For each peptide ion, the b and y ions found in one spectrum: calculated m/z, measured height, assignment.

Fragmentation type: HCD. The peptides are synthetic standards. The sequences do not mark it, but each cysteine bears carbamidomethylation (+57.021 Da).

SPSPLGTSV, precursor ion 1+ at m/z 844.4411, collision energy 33
185.092 : 0.36 b(2)
205.118 : 0.11 y(2)
272.124 : 0.19 b(3)
306.166 : 0.02 y(3)
363.187 : 0.05 y(4)
369.177 : 0.14 b(4)
476.271 : 0.05 y(5)
482.261 : 0.20 b(5)
539.282 : 0.12 b(6)
573.324 : 1.00 y(6)
640.330 : 0.09 b(7)
660.356 : 0.11 y(7)
727.362 : 0.03 b(8)
757.409 : 0.05 y(8)

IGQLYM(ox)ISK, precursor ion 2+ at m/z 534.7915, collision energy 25
147.113 : 0.08 y(1)
171.113 : 0.21 b(2)
234.145 : 0.17 y(2)
299.171 : 0.58 b(3)
329.167 : 0.04 y(5)(2+)
347.229 : 0.11 y(3)
412.255 : 0.13 b(4)
449.739 : 0.33 y(7)(2+)
478.250 : 0.09 y(8)(2+)
494.264 : 0.18 y(4)
575.319 : 0.03 b(5)
657.328 : 0.72 y(5)
722.354 : 0.05 b(6)
770.412 : 0.72 y(6)
835.438 : 0.03 b(7)
898.470 : 0.23 y(7)
922.470 : 0.02 b(8)
955.492 : 1.00 y(8)

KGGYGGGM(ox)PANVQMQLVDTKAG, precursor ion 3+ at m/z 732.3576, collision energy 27
136.074 : 0.05 Imm-Y
147.076 : 0.11 y(2)
186.124 : 0.07 b(2)
275.171 : 0.21 y(3)
362.658 : 0.42 b(8)(2+)
376.219 : 0.27 y(4)
411.184 : 0.15 b(9)(2+)
446.703 : 0.35 b(10)(2+)
491.246 : 0.45 y(5)
503.724 : 0.33 b(11)(2+)
553.258 : 1.00 b(12)(2+)
577.273 : 0.15 b(7)
590.314 : 0.43 y(6)
617.288 : 0.22 b(13)(2+)
682.808 : 0.23 b(14)(2+)
703.398 : 0.31 y(7)
724.308 : 0.96 b(8)
736.382 : 0.19 y(14)(2+)
746.837 : 0.23 b(15)(2+)
803.379 : 0.20 b(16)(2+)
831.457 : 0.26 y(8)
892.398 : 0.26 b(10)
962.498 : 0.41 y(9)
1006.441 : 0.37 b(11)
1090.556 : 0.35 y(10)
1105.510 : 0.32 b(12)
1189.625 : 0.11 y(11)
1233.568 : 0.11 b(13)
1303.667 : 0.23 y(12)

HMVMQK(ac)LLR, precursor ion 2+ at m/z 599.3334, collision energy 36
175.119 : 0.16 y(1)
269.107 : 0.53 b(2)
288.203 : 0.04 y(2)
368.175 : 0.10 b(3)
399.193 : 0.02 b(6)(2+)
401.287 : 0.04 y(3)
499.216 : 0.02 b(4)
571.393 : 0.07 y(4)
627.274 : 0.02 b(5)
699.451 : 0.12 y(5)
797.380 : 0.03 b(6)
830.492 : 0.44 y(6)
910.464 : 0.02 b(7)
929.560 : 1.00 y(7)
1060.601 : 0.68 y(8)

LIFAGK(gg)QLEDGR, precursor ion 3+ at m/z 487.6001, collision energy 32
175.119 : 0.07 y(1)
227.175 : 0.49 b(2)
232.140 : 0.74 y(2)
347.167 : 0.49 y(3)
374.244 : 0.07 b(3)
476.210 : 0.70 y(4)
480.249 : 0.26 y(7)(2+)
508.760 : 0.37 y(8)(2+)
544.278 : 0.38 y(9)(2+)
589.294 : 0.98 y(5)
617.812 : 0.52 y(10)(2+)
674.354 : 0.05 y(11)(2+)
717.353 : 1.00 y(6)
959.490 : 0.14 y(7)
1016.512 : 0.60 y(8)
1087.549 : 0.22 y(9)